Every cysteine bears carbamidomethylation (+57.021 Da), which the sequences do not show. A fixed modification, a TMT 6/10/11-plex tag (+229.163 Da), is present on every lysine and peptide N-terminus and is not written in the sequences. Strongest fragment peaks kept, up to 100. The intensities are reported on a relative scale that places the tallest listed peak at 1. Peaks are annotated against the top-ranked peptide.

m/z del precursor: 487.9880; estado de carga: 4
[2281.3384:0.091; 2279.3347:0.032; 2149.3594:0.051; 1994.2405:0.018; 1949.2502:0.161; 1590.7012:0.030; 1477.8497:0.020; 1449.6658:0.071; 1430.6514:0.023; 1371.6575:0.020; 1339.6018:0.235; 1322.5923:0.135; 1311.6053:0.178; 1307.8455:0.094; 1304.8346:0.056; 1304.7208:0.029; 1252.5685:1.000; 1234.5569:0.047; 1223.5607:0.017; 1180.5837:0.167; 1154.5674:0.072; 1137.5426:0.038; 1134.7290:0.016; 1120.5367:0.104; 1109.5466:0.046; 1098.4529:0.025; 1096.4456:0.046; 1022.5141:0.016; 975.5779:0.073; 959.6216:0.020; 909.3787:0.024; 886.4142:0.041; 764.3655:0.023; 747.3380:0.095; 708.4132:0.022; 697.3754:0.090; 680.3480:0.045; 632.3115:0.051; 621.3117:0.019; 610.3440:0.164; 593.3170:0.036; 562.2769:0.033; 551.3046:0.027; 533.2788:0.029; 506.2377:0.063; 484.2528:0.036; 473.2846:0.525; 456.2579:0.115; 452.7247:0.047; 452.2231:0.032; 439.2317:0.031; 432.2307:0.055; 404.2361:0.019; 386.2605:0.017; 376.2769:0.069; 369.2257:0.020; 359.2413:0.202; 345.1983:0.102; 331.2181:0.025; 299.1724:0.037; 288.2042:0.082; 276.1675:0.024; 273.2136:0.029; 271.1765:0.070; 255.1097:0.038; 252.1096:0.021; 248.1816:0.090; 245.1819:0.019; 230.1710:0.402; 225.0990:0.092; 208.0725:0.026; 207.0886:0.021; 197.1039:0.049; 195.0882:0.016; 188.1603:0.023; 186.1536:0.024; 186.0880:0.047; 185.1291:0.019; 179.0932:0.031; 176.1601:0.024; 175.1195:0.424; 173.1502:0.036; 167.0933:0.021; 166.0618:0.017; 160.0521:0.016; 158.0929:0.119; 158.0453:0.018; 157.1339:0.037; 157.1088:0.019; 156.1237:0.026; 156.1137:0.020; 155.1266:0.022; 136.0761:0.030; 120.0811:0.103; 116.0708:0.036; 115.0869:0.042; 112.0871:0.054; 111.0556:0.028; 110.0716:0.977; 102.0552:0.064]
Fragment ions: y1+ at 175.1195; y2+ at 288.2042; y3+ at 359.2413; y4+ at 473.2846; y5+ at 610.3440; y6+ at 697.3754; b1+ at 345.1983; b2+ at 432.2307; b4+ at 632.3115; b5+ at 747.3380; b6++ at 452.2231; b8+ at 1137.5426; b9+ at 1252.5685; b10+ at 1339.6018; b12+ at 1590.7012; y1-H2O+ at 157.1088; y1-NH3+ at 158.0929; y2-NH3+ at 271.1765; y4-NH3+ at 456.2579; y5-NH3+ at 593.3170; y6-NH3+ at 680.3480; b6-NH3+ at 886.4142; b9-H2O+ at 1234.5569; a2+ at 404.2361; a3+ at 533.2788; a8+ at 1109.5466; a10+ at 1311.6053; AL-CO internal at 157.1339; AL internal at 185.1291; NA internal at 186.0880; SH-CO internal at 197.1039; SH-H2O internal at 207.0886; SH internal at 225.0990; HN internal at 252.1096; NAL internal at 299.1724; DRFS internal at 506.2377; imm. E at 102.0552; imm. H at 110.0716; imm. R-NH3 at 112.0871; imm. F at 120.0811; whole tag at 230.1710
Candidate: DSEADRFSDSHNALR
Reliability: 0.99
Chemical formula: C77[13C]4H126N25[15N]O30; Monoisotopic mass: 1947.9238 Da; Mass error: -0.4 ppm; Intensity explained: 71%; Bonds covered: 12 of 14; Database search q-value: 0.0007; Protein match: Nuclear pore membrane glycoprotein 210 (NUP210, Q8TEM1); Organism: Homo sapiens; Measured neutral mass: 1947.923 Da; Order not shown by the fragments: E3-A4, F7-S8

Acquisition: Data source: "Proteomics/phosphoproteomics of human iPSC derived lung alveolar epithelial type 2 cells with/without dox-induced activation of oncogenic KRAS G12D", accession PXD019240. The sample under study is from Homo sapiens. Proteins were cut into peptides with trypsin. The instrument used was Q Exactive HF-X. Fragment peaks have been charge-reduced to 1+ wherever their charge could be determined.